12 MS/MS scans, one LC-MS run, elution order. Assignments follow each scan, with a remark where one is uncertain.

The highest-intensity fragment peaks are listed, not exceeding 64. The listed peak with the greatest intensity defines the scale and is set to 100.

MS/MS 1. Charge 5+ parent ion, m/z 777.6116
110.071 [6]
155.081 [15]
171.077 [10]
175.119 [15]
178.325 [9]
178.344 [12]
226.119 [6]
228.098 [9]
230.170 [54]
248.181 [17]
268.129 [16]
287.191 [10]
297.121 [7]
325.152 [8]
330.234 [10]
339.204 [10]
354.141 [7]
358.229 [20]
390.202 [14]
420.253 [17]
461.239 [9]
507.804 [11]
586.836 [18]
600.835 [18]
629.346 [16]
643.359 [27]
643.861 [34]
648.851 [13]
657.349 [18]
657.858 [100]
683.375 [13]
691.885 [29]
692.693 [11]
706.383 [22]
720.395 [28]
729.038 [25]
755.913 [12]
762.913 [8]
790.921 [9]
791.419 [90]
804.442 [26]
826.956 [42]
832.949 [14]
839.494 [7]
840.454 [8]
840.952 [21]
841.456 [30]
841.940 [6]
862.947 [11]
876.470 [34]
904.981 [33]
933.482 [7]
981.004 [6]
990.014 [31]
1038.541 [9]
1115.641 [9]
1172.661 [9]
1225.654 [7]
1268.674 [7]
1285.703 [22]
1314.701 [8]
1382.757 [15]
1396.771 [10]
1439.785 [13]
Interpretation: (+229.16)-GAP(+15.99)GEK(+229.16)GEGGPP(+15.99)GVAGPP(+15.99)GGSGPAGPP(+15.99)GP(+15.99)QGVK(+229.16)GER (favoured, 70%)
Ions assigned: internal GP 155.081, internal P(+15.99)G 171.077, y_1 175.119, internal AGP 226.119, internal P(+15.99)GG 228.098, whole tag 230.170, internal GPP(+15.99) 268.129, b_1 287.191, internal GGPP(+15.99) 325.152, a_2 330.234, b_2 358.229, b_6²⁺ 507.804, y_9²⁺ 586.836, b_8²⁺ 600.835, b_9²⁺ 629.346, y_10²⁺ 643.359, y_10²⁺ 13C 643.861, b_10-H2O²⁺ 648.851, b_5 657.349, b_10²⁺ 657.858, y_11-NH3²⁺ 683.375, y_11²⁺ 691.885, y_20³⁺ 692.693, b_11²⁺ 706.383, y_12²⁺ 720.395, y_13²⁺ 755.913, b_12²⁺ 762.913, b_13²⁺ 791.419, y_14²⁺ 804.442, y_15²⁺ 832.949, b_14²⁺ 840.952, b_14²⁺ 13C 841.456, b_15²⁺ 876.470, b_16²⁺ 904.981, y_18²⁺ 933.482, y_19-H2O²⁺ 981.004, y_19²⁺ 990.014, b_19²⁺ 1038.541, y_8 1115.641, y_9 1172.661, y_10-NH3 1268.674, y_10 1285.703, b_10 1314.701, y_11 1382.757, y_12 1439.785

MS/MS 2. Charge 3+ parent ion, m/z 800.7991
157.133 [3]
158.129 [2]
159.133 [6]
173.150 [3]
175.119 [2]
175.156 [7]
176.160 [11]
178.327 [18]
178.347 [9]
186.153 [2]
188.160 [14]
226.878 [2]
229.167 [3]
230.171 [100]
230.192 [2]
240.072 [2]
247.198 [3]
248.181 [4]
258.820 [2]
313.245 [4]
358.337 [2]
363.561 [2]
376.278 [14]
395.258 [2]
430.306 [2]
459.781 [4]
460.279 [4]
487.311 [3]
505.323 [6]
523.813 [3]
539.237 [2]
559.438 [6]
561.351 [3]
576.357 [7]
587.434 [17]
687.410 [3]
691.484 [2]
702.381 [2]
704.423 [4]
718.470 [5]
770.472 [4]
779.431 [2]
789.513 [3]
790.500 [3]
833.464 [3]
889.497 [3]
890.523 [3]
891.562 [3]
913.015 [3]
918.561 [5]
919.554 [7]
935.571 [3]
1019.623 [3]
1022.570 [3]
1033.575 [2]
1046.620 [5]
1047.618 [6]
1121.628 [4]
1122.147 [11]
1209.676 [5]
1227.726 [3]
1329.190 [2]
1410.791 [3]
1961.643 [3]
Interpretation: (+229.16)-K(+229.16)MAEQYK(+229.16)EQAEK(+229.16) via the M+1 peak (secure, 99%)
Modifications: a TMT 6/10/11-plex tag on the N-terminus, a TMT 6/10/11-plex tag on K1, a TMT 6/10/11-plex tag on K7 and a TMT 6/10/11-plex tag on K12 | Explained intensity: 52% | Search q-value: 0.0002 | Residues the ladder does not order: none
Ions assigned: whole tag 230.171, y_1 376.278, b_3²⁺ 395.258, b_4²⁺ 459.781, b_4²⁺ 13C 460.279, y_2-H2O 487.311, y_2 505.323, b_5²⁺ 523.813, a_1 559.438, y_3 576.357, b_1 587.434, y_4 704.423, b_2 718.470, b_3 789.513, y_5 833.464, b_4 918.561, b_5 1046.620, b_5 13C 1047.618, b_6 1209.676

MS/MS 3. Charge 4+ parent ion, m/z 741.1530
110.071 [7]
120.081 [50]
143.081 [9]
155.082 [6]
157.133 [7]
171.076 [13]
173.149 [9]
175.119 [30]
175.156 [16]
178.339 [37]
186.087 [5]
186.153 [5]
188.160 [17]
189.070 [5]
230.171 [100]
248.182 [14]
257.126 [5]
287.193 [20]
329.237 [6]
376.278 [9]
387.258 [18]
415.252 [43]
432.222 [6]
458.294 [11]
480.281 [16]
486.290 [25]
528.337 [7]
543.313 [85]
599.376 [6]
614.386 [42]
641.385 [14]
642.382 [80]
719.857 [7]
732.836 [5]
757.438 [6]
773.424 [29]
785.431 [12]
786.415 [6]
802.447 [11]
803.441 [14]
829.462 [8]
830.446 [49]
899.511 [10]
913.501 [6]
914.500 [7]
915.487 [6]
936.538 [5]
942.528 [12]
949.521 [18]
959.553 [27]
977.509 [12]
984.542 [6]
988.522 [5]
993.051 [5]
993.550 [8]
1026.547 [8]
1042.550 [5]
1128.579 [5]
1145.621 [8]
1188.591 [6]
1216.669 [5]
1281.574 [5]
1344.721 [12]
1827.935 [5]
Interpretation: (+229.16)-GQAGVMGFP(+15.99)GP(+15.99)K(+229.16)GAAGEP(+15.99)GK(+229.16)AGER (favoured, 75%)
Ions assigned: imm. F 120.081, internal AA 143.081, internal P(+15.99)G 171.076, y_1 175.119, internal MG 189.070, whole tag 230.171, internal QAG 257.126, b_1 287.193, a_2 387.258, b_2 415.252, y_4 432.222, a_3 458.294, y_7²⁺ 480.281, b_3 486.290, internal GP(+15.99)K(+229.16) 528.337, b_4 543.313, internal P(+15.99)K(+229.16)GA 599.376, a_5 614.386, internal P(+15.99)GP(+15.99)K(+229.16) 641.385, b_5 642.382, b_6 773.424, a_7 802.447, b_7 830.446, y_14-NH3²⁺ 899.511, y_15²⁺ 936.538, y_7-NH3 942.528, a_8 949.521, y_7 959.553, b_8 977.509, y_16-NH3²⁺ 984.542, y_16²⁺ 993.051, y_16²⁺ 13C 993.550, y_9 1145.621, y_10 1216.669, y_12 1344.721

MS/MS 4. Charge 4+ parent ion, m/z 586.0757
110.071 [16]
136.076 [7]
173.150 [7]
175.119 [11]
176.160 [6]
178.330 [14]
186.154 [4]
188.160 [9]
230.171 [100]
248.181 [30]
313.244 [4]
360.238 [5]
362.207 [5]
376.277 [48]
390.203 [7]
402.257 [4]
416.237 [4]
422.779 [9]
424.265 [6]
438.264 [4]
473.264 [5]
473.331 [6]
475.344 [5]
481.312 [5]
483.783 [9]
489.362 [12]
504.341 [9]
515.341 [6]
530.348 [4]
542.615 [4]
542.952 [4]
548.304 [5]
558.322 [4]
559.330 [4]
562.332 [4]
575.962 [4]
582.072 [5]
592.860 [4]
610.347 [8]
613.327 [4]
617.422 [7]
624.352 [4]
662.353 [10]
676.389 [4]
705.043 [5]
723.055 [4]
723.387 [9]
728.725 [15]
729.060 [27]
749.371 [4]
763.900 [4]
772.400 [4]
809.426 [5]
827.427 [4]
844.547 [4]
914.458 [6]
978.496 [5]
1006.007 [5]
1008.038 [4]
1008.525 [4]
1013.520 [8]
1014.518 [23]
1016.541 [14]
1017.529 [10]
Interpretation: (+229.16)-C(+57.02)K(+229.16)QLEEEQQALQK(+229.16) with a sodium ion in place of a proton (+21.982 Da) (unlocalised) (probable, 90%)
Ions assigned: whole tag 230.171, a_1 362.207, y_1 376.277, b_1 390.203, b_3²⁺ 438.264, y_2 504.341, y_7²⁺ 548.304, b_5²⁺ 559.330, y_3 617.422, b_9²⁺ 827.427

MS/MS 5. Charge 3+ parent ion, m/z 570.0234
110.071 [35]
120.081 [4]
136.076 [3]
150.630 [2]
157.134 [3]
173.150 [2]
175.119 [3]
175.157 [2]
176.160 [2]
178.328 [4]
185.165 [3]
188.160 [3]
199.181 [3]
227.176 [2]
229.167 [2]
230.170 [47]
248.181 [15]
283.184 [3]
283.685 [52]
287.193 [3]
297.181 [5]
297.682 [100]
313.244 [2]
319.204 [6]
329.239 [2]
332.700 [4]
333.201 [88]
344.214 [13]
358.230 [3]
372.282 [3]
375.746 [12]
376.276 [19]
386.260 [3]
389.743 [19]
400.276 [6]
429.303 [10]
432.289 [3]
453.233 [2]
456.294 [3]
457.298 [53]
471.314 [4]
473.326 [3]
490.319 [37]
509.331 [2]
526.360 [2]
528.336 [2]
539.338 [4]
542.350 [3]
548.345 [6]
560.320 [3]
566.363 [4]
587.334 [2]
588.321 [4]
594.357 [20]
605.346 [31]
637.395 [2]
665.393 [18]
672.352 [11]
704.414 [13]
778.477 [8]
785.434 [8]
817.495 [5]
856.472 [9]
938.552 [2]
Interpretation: (+229.16)-NLHALILVN(+0.98)NK(+229.16) (secure, 99%)
Modifications: a TMT 6/10/11-plex tag on the N-terminus, deamidation on N9 and a TMT 6/10/11-plex tag on K11 | Explained intensity: 71% | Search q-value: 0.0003 | Residues the ladder does not order: none
Ions assigned: imm. H 110.071, internal LI-CO 199.181, internal LI 227.176, whole tag 230.170, b_3²⁺ 297.682, b_4²⁺ 333.201, b_1 344.214, y_1 376.276, b_5²⁺ 389.743, a_2 429.303, b_2 457.298, y_2 490.319, a_3 566.363, y_3-H2O 587.334, y_3-NH3 588.321, b_3 594.357, y_3 605.346, a_4 637.395, b_4 665.393, y_4 704.414, b_5 778.477, y_5 817.495

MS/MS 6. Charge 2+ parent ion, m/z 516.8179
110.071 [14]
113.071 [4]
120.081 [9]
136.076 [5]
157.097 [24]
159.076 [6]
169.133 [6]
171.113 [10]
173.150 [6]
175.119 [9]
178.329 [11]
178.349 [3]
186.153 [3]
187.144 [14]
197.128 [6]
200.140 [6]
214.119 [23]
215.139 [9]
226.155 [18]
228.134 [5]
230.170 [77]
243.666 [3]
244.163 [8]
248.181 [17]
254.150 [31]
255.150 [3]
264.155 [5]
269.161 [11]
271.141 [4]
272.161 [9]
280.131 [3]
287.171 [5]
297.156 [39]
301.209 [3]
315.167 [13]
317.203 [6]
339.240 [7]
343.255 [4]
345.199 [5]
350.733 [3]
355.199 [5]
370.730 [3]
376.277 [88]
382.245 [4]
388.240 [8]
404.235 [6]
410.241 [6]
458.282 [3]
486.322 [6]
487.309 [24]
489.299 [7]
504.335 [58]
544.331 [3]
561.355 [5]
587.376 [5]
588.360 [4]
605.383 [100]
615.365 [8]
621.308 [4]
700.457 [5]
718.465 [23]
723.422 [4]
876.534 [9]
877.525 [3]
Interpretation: none found

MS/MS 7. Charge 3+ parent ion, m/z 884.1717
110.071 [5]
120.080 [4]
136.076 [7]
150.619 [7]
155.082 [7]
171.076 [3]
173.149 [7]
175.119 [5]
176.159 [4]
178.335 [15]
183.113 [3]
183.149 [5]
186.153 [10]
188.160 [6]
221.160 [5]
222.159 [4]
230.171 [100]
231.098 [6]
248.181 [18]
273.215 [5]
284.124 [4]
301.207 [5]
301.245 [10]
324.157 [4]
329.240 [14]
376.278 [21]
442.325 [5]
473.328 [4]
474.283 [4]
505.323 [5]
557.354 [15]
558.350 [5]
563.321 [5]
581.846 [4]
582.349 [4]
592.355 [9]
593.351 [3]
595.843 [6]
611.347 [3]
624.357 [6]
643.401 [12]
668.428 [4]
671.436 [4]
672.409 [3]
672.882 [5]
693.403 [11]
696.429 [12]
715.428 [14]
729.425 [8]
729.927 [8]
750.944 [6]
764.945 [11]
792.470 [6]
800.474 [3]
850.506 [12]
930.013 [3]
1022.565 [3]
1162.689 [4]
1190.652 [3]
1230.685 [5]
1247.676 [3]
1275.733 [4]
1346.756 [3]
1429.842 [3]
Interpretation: (+229.16)-VLDRPGPPEGPLAVTEVTSEK(+229.16) via the M+1 peak (secure, 99%)
Modifications: a TMT 6/10/11-plex tag on the N-terminus and a TMT 6/10/11-plex tag on K21 | Explained intensity: 56% | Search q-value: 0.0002 | Residues the ladder does not order: R4-E9, T15-E16
Ions assigned: whole tag 230.171, internal PEG 284.124, a_1 301.245, internal PPE 324.157, b_1 329.240, y_1 376.278, b_2 442.325, b_7-NH3²⁺ 474.283, y_2 505.323, b_3 557.354, y_3 592.355, b_9²⁺ 595.843, internal PLAVTE 611.347, b_10²⁺ 624.357, b_11²⁺ 672.882, y_4 693.403, b_4-NH3 696.429, b_12²⁺ 729.425, b_12²⁺ 13C 729.927, b_13²⁺ 764.945, y_5 792.470, b_6-NH3 850.506, y_7 1022.565, b_10-NH3 1230.685

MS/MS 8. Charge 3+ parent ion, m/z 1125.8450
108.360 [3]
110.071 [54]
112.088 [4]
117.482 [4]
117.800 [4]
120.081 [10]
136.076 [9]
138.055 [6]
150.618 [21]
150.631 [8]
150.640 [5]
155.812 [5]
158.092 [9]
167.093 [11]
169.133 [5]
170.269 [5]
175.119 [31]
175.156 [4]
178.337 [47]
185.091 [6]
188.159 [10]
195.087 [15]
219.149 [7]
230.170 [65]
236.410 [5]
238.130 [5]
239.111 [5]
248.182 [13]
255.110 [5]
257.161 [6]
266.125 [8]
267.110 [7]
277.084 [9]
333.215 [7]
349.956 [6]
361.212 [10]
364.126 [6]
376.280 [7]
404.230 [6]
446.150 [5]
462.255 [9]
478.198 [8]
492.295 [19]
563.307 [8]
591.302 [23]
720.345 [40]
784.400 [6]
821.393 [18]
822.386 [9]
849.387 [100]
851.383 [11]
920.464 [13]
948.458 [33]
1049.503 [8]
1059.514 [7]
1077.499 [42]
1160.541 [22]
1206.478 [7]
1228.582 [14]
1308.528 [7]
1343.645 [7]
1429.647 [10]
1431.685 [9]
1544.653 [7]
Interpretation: (+229.16)-MTEEEVEM(+15.99)LVAGHEDSNGC(+57.02)INYEAFVR via the M+1 peak (probable, 85%); alternatively (+229.16)-MTEEEVEM(+15.99)LVAGHEDSN(+0.98)GC(+57.02)INYEAFVR (outside chance, 15%)
The 1 Da shift has two readings: isotope or deamidation.
Modifications: a TMT 6/10/11-plex tag on the N-terminus, oxidation on M8 and carbamidomethylation on C19 | Explained intensity: 71% | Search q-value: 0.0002 | Residues the ladder does not order: M8-D15, S16-N17, G18-N21, Y22-E23, A24-V26
Ions assigned for the leading candidate: imm. H 110.071, imm. R-NH3 112.088, imm. F 120.081, imm. Y 136.076, y_1-NH3 158.092, internal GH-CO 167.093, y_1 175.119, internal GH 195.087, whole tag 230.170, y_2-NH3 257.161, internal AGH 266.125, internal HE 267.110, internal EM(+15.99) 277.084, a_1 333.215, b_1 361.212, y_3-NH3 404.230, internal EDSN 446.150, b_2 462.255, internal NYEA 478.198, y_4 492.295, a_3 563.307, b_3 591.302, b_4 720.345, y_6 784.400, a_5 821.393, b_5 849.387, a_6 920.464, b_6 948.458, a_7 1049.503, b_7 1077.499, b_8-CH4SO 1160.541, y_10 1228.582, y_12 1429.647

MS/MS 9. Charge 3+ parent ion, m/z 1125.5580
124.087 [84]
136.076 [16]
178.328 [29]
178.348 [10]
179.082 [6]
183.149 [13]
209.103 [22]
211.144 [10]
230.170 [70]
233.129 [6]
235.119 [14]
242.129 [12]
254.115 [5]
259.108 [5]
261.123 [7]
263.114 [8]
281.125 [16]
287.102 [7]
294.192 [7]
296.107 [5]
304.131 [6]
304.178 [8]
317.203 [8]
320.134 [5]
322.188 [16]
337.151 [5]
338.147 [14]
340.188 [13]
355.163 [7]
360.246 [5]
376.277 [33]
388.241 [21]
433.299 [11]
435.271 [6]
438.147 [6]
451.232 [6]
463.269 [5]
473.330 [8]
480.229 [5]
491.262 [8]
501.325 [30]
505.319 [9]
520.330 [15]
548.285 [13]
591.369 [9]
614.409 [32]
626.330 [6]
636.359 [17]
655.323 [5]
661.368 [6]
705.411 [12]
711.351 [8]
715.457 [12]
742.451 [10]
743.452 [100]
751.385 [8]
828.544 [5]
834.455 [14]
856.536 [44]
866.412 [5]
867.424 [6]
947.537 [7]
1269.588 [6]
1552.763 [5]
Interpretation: (+229.16)-SAILEIPSSTVEDAGQYNC(+57.02)YIENASGK(+229.16) (probable, 90%)
Modifications: a TMT 6/10/11-plex tag on the N-terminus, carbamidomethylation on C19 and a TMT 6/10/11-plex tag on K27 | Explained intensity: 51% | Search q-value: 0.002 | Residues the ladder does not order: P7-Y20
Ions assigned: imm. Y 136.076, whole tag 230.170, b_1 317.203, internal EIP 340.188, a_2 360.246, y_1 376.277, b_2 388.241, y_2 433.299, internal YNC(+57.02) 438.147, a_3 473.330, b_3 501.325, y_3 520.330, y_4 591.369, b_4 614.409, y_5 705.411, a_5 715.457, b_5 743.452, a_6 828.544, y_6 834.455, b_6 856.536, y_7 947.537

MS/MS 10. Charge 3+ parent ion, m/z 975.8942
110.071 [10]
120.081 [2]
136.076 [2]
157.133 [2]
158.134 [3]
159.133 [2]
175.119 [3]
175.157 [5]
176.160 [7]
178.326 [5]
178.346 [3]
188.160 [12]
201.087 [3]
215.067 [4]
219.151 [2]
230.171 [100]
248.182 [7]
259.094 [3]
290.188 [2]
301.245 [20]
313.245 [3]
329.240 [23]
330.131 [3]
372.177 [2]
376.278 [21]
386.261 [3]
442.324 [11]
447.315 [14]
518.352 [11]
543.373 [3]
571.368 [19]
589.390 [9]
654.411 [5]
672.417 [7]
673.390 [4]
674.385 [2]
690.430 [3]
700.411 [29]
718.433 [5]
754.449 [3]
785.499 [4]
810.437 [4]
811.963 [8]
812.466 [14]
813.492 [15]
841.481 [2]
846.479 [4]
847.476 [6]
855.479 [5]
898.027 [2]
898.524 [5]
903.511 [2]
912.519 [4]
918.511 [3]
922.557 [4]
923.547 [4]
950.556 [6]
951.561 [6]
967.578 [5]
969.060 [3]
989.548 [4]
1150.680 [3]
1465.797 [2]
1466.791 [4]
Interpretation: (+229.16)-VLEELHK(+229.16)AEDSLLAAEEAAAK(+229.16) via the M+1 peak (secure, 99%)
Modifications: a TMT 6/10/11-plex tag on the N-terminus, a TMT 6/10/11-plex tag on K7 and a TMT 6/10/11-plex tag on K21 | Explained intensity: 77% | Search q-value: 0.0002 | Residues the ladder does not order: A8-E9
Ions assigned: imm. H 110.071, internal AE 201.087, whole tag 230.171, internal EE 259.094, a_1 301.245, b_1 329.240, internal AEE 330.131, internal LEE 372.177, y_1 376.278, b_2 442.324, y_2 447.315, y_3 518.352, a_3 543.373, b_3 571.368, y_4 589.390, b_7²⁺ 654.411, a_4 672.417, b_4 700.411, y_5 718.433, b_9²⁺ 754.449, a_5 785.499, b_10²⁺ 811.963, b_10²⁺ 13C 812.466, b_5 813.492, b_11-H2O²⁺ 846.479, y_6 847.476, b_11²⁺ 855.479, b_12-NH3²⁺ 903.511, y_7 918.511, a_6 922.557, b_6 950.556, b_6 13C 951.561, y_8 989.548

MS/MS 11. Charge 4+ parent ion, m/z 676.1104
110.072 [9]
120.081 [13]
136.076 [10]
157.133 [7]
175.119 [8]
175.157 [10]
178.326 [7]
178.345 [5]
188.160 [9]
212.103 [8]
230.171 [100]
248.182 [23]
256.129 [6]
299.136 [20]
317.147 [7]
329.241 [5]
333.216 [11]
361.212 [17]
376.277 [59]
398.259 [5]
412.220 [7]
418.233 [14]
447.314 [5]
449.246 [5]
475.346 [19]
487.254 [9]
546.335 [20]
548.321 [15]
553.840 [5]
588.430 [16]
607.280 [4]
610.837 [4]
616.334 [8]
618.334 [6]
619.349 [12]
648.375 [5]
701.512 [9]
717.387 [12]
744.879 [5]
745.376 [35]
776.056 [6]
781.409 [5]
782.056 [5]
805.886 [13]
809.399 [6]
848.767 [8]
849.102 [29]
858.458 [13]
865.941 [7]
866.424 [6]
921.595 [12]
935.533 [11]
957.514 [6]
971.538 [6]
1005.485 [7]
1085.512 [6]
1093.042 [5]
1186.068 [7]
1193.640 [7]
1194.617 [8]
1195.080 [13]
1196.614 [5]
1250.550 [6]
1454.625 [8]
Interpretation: (+229.16)-MGPTELLIEMEDWK(+229.16)GDK(+229.16), carrying a sodium ion in place of a proton (+21.982 Da) at an undetermined site (probable, 90%)
Ions assigned: whole tag 230.171, internal GPT 256.129, a_1 333.216, b_1 361.212, y_1 376.277, b_2 418.233, y_5²⁺ 546.335, y_3 548.321, b_4 616.334, b_5 745.376, y_9²⁺ 809.399, b_6 858.458, y_10²⁺ 865.941, b_7 971.538

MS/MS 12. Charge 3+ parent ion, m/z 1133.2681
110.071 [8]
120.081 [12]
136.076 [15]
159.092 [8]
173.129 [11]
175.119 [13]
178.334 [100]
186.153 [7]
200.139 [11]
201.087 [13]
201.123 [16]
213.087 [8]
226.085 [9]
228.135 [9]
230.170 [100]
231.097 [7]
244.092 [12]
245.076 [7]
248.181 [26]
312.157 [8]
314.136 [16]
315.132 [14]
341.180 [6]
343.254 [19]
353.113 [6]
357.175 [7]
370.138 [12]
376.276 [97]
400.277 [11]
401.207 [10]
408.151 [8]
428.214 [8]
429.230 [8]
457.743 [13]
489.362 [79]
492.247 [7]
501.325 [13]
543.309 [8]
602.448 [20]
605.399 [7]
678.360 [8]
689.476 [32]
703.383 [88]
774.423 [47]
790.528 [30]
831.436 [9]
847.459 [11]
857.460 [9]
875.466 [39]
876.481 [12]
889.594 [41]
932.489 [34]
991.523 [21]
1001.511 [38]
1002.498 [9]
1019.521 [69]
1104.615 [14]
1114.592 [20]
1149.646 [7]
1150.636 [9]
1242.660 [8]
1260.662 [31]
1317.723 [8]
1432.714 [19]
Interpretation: (+229.16)-LGTSDATGSLQGDSMTETVAENIVTSILK(+229.16) via the M+1 peak (probable, 95%)
Modifications: a TMT 6/10/11-plex tag on the N-terminus and a TMT 6/10/11-plex tag on K29 | Explained intensity: 72% | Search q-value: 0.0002 | Residues the ladder does not order: S4-D5, L10-Q11, G12-D13, S14-I23
Ions assigned: internal SL-CO 173.129, internal NI-CO 200.139, internal AE 201.087, internal SL 201.123, internal TE-H2O 213.087, internal EN-H2O 226.085, internal NI 228.135, whole tag 230.170, internal TE 231.097, internal EN 244.092, internal AEN 315.132, b_1 343.254, internal ENI 357.175, y_1 376.276, b_2 400.277, internal ETVA 401.207, internal AENI 428.214, y_2 489.362, b_3 501.325, y_3 602.448, y_4 689.476, b_5 703.383, b_6 774.423, y_5 790.528, b_7-H2O 857.460, b_7 875.466, y_6 889.594, b_8 932.489, a_9 991.523, b_9-H2O 1001.511, b_9 1019.521, b_10-H2O 1114.592, b_11-H2O 1242.660, b_11 1260.662, b_13 1432.714

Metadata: The sample originates from Homo sapiens. The study screens proteins in lower extremity arteries from patients with type 2 diabetes and from non-diabetic controls to find therapeutic targets for diabetic vascular complications. Three diabetic and three control artery samples, obtained at amputation, were labelled with a 6-plex TMT and measured together in repeated injections. The sample: material: lower extremity artery. Proteolytic enzyme: trypsin. Measured on TripleTOF 5600 (HCD).